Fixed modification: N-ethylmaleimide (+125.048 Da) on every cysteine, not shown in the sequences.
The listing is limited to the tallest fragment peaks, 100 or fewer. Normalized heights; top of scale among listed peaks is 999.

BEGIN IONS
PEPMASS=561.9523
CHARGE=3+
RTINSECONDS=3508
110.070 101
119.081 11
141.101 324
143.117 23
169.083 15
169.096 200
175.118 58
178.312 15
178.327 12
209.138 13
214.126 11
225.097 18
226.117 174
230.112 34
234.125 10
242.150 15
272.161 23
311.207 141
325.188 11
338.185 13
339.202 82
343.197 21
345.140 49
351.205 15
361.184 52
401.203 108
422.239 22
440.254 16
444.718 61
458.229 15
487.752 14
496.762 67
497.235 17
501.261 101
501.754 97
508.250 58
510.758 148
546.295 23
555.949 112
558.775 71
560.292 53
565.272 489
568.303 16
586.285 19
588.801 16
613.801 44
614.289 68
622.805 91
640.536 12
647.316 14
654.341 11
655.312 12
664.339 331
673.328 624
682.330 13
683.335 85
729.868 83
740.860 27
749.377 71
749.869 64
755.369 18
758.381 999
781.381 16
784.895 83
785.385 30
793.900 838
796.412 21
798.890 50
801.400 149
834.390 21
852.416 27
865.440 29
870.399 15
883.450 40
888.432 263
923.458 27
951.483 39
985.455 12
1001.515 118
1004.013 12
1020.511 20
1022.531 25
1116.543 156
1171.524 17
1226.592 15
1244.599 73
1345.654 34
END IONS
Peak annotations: 110.07 imm H; 141.10 a(2); 169.10 b(2); 175.12 y(1); 225.10 internal SH; 226.12 b(3); 230.11 internal TQ; 242.15 internal AGL; 272.16 internal GLT; 311.21 a(4); 325.19 internal LTQ-H2O; 339.20 b(4); 343.20 internal LTQ; 345.14 internal TQD; 361.18 y(3); 401.20 y(7)^2+; 422.24 b(5)-H2O; 440.25 b(5); 444.72 y(8)^2+; 501.26 y(9)^2+; 501.75 b(10)-H2O^2+; 508.25 y(4); 510.76 b(10)^2+; 555.95 precursor-H2O^3+; 558.78 y(10)^2+; 560.29 b(11)^2+; 565.27 y(5); 568.30 b(6); 588.80 b(12)^2+; 613.80 y(11)-H2O^2+; 614.29 y(11)-NH3^2+; 622.81 y(11)^2+; 647.32 y(6)-NH3; 664.34 y(6); 673.33 y(12)^2+; 682.33 b(14)-NH3^2+; 683.34 b(7); 729.87 y(13)^2+; 749.38 y(14)-H2O^2+; 749.87 y(14)-NH3^2+; 755.37 b(15)^2+; 758.38 y(14)^2+; 784.90 y(15)-H2O^2+; 785.39 y(15)-NH3^2+; 793.90 y(15)^2+; 796.41 b(8); 801.40 y(7); 865.44 b(9)-H2O; 883.45 b(9); 888.43 y(8); 1001.52 y(9); 1020.51 b(10); 1116.54 y(10); 1226.59 y(11)-H2O; 1244.60 y(11); 1345.65 y(12)
Proposed peptide: PAGLTQDLSHVGFGER, very strong
Mods: none
Molecular formula: C73H114N22O24
Monoisotopic mass: 1682.8376 Da
Intensity explained: 92%
Bonds covered: 14 of 15
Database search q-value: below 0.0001
Precursor neutral mass: 1682.835 Da
Order not shown by the fragments: G14-E15

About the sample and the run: Species listed for the study: Yarrowia lipolytica and Rhodotorula toruloides. Sample conditions: strain: IFO0880; material: cells; method: label-free data-dependent acquisition, Orbitrap Fusion Lumos. Proteins were cut into peptides with trypsin. These are HCD spectra.